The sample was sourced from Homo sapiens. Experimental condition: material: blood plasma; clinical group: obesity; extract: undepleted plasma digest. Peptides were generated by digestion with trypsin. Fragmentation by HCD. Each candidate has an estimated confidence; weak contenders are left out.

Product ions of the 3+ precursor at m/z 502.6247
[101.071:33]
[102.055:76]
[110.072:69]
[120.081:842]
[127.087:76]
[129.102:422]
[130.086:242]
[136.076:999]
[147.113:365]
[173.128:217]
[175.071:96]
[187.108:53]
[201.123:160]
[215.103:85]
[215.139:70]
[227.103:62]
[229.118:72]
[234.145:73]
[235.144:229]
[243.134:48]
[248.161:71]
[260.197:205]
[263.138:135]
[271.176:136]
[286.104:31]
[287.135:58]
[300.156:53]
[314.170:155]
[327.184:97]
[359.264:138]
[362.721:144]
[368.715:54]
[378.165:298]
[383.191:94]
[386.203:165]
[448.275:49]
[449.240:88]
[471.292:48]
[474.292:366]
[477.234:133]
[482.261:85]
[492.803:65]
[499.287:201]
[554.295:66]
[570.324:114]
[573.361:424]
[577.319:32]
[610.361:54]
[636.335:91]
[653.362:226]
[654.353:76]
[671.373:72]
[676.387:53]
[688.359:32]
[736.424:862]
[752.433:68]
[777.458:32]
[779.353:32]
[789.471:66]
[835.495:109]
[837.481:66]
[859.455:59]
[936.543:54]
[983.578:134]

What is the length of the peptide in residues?
Residue count: 13.

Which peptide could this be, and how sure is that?
[+43.0058]-VKDLATVYVDVLK
Est. probability: 98%

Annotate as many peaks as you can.
imm Y at 136.08, y6 at 736.42, y5 at 573.36, y1-H2O at 129.10, y4 at 474.29, y1 at 147.11, int(YVD) at 378.17, y1-NH3 at 130.09, int(VY-CO) at 235.14, b6-H2O at 653.36, int(TV-CO) at 173.13, y2 at 260.20, b4 at 499.29, b3 at 386.20, int(TV) at 201.12, int(VDV) at 314.17, y3 at 359.26, b2 at 271.18, int(VY) at 263.14, int(VYVD) at 477.23, b5 at 570.32, y7 at 835.50, b6-H2O²⁺ at 327.18, b4-NH3 at 482.26, int(VD) at 215.10, b2-H2O²⁺ at 127.09, int(DL) at 229.12, b6 at 671.37, b7-H2O at 752.43, y6²⁺ at 368.72, y8 at 936.54, int(VD-CO) at 187.11, int(DLA) at 300.16, a4 at 471.29

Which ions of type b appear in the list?
b2, b3, b4, b5 and b6.

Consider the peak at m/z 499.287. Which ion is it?
m/z 499.287, ion b4, the first 4 residues (VKDL), charge 1+.

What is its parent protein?
Apolipoprotein A-I (APOA1, P02647), residues 35 to 47.